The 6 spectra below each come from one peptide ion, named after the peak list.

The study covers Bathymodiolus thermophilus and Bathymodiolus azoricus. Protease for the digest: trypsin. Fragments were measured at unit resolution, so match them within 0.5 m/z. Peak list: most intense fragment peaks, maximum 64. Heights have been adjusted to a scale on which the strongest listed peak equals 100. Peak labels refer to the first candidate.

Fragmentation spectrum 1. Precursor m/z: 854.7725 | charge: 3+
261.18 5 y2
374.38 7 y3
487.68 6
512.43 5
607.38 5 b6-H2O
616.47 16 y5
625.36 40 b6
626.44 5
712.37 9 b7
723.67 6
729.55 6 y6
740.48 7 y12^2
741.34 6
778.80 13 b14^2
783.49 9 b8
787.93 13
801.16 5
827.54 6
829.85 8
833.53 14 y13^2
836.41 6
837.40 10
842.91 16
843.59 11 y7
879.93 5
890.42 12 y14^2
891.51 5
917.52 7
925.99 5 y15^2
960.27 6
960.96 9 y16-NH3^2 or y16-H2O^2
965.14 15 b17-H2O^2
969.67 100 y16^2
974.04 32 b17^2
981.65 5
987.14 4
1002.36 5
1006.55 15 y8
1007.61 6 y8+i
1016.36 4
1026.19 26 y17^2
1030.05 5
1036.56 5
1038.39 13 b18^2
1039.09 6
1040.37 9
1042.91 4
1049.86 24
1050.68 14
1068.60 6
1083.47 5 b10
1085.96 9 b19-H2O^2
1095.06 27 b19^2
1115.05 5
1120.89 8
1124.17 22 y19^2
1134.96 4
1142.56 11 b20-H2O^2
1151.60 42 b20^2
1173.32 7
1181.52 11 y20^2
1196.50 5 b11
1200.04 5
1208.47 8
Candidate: SLDPVISANWLDNMYNIEILNK
Estimated probability: 99%
Other contenders: none in contention

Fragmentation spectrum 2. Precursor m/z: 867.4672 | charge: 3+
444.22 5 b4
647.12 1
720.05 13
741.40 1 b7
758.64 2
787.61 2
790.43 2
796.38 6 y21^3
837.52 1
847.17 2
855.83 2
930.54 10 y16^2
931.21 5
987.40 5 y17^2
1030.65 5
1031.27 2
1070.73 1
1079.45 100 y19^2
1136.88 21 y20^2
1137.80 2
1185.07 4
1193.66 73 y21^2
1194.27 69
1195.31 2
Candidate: TINDPSILPMLIFDKDQGWGVLK
Estimated probability: 90%
Other contenders: none in contention

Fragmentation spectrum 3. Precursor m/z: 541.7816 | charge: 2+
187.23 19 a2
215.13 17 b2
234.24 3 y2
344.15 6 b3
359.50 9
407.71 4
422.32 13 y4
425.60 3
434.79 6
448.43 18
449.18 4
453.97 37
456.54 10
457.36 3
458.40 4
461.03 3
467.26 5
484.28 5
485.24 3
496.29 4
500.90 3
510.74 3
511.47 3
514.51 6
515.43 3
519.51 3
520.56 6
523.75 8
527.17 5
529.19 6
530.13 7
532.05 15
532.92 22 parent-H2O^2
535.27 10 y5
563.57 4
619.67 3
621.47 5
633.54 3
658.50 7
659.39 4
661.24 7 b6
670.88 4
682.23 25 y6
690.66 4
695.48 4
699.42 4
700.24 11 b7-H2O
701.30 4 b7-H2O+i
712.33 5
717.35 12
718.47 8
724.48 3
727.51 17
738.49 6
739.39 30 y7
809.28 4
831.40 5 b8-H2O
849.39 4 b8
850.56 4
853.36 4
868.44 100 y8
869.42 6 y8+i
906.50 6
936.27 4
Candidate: TLEGFLGMSK
Estimated probability: 99%
Other contenders: none in contention

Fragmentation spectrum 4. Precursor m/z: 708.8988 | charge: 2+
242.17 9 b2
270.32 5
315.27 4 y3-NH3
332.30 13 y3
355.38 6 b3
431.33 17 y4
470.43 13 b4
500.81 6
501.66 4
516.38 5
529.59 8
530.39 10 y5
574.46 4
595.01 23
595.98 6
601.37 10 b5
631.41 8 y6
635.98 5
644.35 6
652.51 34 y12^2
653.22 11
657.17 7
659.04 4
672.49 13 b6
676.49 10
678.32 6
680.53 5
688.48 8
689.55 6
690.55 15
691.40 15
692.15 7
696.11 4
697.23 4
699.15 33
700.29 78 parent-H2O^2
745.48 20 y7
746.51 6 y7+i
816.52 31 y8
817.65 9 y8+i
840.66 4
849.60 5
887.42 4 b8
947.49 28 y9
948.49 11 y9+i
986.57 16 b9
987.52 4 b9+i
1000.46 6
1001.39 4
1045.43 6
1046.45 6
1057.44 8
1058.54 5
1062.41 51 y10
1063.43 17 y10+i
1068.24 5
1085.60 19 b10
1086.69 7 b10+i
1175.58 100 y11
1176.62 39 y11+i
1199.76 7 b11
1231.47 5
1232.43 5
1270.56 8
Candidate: IKLDMANTVVNAK
Estimated probability: 99%
Other contenders: none in contention

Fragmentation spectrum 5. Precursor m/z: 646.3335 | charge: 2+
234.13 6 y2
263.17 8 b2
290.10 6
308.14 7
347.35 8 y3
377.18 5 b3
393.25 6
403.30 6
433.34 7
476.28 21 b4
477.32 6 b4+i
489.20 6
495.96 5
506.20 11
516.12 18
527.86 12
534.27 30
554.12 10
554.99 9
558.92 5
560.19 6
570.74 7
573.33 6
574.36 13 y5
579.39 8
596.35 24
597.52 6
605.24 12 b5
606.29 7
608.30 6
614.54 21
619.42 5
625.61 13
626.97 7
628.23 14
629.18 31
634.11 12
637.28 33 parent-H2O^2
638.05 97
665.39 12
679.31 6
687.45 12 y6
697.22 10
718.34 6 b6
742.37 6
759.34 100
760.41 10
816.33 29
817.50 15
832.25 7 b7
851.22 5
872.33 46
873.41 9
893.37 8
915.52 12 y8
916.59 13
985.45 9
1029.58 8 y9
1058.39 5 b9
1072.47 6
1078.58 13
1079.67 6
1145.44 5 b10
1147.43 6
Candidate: M[+15.9949]DNVEINIISK
Estimated probability: 99%
Other contenders: none in contention

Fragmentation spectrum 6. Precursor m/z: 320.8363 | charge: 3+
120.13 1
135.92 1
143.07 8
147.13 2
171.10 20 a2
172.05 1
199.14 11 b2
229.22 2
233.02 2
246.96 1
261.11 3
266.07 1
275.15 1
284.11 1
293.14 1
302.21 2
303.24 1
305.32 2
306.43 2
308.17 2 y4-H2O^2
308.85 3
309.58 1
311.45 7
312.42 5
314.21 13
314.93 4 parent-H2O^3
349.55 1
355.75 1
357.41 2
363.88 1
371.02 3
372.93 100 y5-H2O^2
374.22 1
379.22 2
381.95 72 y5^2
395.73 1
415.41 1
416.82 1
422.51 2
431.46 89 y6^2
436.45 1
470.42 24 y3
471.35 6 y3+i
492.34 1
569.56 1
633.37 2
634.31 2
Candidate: VVEYWHK
Estimated probability: 98%
Other contenders: none in contention